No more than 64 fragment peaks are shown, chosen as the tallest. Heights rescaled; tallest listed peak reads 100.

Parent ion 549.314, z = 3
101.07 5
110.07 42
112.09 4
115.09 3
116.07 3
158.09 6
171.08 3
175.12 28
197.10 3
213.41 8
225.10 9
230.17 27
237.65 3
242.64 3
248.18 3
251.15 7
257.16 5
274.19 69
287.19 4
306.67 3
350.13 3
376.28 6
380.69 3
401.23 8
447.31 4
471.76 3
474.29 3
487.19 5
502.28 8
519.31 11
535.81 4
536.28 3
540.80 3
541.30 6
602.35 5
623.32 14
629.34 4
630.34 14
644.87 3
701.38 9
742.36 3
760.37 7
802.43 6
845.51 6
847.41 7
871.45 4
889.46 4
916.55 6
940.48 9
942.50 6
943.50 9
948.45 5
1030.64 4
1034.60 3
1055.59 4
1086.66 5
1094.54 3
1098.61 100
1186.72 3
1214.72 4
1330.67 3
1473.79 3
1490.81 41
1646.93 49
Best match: (tmt)-EK(tmt)EALGQQER [strong, 90%]
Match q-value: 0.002
Protein match: Centrosomal protein of 131 kDa (CEP131, Q9UPN4)
Taxon: Homo sapiens
Residues whose order the peaks leave open: E1-E3, L5-G6, Q8-E9
Peak assignments: 101.07 -> Imm-Q, 112.09 -> Imm-R-17, 158.09 -> y1-17, 175.12 -> y1, 230.17 -> cleaved tag, 845.51 -> b3, 916.55 -> b4, 1086.66 -> b6, 1186.72 -> a7, 1214.72 -> b7

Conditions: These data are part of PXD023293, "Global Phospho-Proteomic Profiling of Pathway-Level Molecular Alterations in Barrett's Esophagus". The origin of the sample is Homo sapiens. Conditions of this sample: material: esophageal biopsy; multiplexed: Barrett's esophagus, paired adjacent normal and non-Barrett's control biopsies. The protease used was trypsin. Tandem mass spectra were obtained on Q Exactive HF-X. Note that fragments of known charge are reported as if singly charged.